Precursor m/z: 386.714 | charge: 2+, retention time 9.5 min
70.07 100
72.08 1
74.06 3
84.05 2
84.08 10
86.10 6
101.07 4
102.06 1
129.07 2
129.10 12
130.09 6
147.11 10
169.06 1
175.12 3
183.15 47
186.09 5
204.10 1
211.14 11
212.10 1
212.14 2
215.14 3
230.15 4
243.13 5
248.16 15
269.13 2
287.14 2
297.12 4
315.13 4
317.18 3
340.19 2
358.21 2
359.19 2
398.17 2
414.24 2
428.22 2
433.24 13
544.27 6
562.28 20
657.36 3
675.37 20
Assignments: 147.11 = y1 | 248.16 = y2 | 433.24 = y4 | 562.28 = y5 | 675.37 = y6 | 211.14 = b2 | 340.19 = b3 | 129.10 = y1-H2O | 130.09 = y1-NH3 | 230.15 = y2-H2O | 358.21 = y3-H2O | 359.19 = y3-NH3 | 544.27 = y5-H2O | 657.36 = y6-H2O | 183.15 = a2 | 186.09 = int GQ | 215.14 = int LE-CO | 243.13 = int LE | 269.13 = int GQT-H2O | 287.14 = int GQT | 297.12 = int EGQ-H2O | 315.13 = int EGQ | 428.22 = int LEGQ | 70.07 = immonium P | 74.06 = immonium T | 84.05 = immonium E-H2O | 84.08 = immonium K-NH3 | 86.10 = immonium L/I | 101.07 = immonium Q | 102.06 = immonium E
First choice: PLEGQTK
Reliability: 99%
Calculated monoisotopic mass: 771.4127 Da
Matched intensity: 95%
Cleavages seen: 5 of 6
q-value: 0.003
Protein's organism: Caenorhabditis elegans
Neutral mass: 771.413 Da
Residues whose order the peaks leave open: G4-Q5

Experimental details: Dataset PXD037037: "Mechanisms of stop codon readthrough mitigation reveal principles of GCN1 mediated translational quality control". The study's record names Caenorhabditis elegans and Homo sapiens. Digested with trypsin. Run on Q Exactive HF, fragmented with HCD.